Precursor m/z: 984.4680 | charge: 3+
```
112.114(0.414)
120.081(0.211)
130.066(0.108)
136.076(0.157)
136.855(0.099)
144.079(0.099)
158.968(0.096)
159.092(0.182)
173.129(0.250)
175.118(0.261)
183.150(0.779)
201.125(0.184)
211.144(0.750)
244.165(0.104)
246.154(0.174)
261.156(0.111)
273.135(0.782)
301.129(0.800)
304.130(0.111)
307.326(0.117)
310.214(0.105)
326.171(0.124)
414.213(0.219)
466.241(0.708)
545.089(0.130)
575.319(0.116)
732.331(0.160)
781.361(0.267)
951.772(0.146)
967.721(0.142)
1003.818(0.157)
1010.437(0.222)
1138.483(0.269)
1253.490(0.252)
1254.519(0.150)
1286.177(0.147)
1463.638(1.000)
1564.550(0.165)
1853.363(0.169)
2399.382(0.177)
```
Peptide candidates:
- NWIASYPIVSIEDPLDQNDWEGYAR | probable, 90%
Calculated mass: 2950.3774 Da | Precursor mass error: +1.6 ppm | Explained intensity: 70% | Cleavages seen: 9 of 24 | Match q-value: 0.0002 | Protein match: Enolase (eno, S5ZXQ7) | Protein positions: 278-302 | Neutral mass: 2950.382 Da | Order taken from the database: N1-W2, A4-D13, P14-D16, N18-D19, W20-E21, G22-Y23
Explained peaks: [(1463.64, "y12"), (301.13, "b2"), (273.14, "a2"), (183.15, "int PI-CO"), (211.14, "int PI"), (466.24, "y4"), (1138.48, "y9"), (781.36, "y6"), (175.12, "y1"), (173.13, "int SI-CO"), (1010.44, "y8"), (414.21, "b3"), (201.13, "int SI"), (159.09, "Imm-W"), (246.15, "y2"), (732.33, "y12 2+"), (136.08, "Imm-Y"), (326.17, "int DPL"), (310.21, "int PIV")]

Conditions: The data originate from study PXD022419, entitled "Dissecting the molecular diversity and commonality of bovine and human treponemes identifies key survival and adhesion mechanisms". Experimental condition: organism: Treponema pedis; material: cell pellet. The proteins were cleaved with trypsin. The instrument in this experiment was Q Exactive.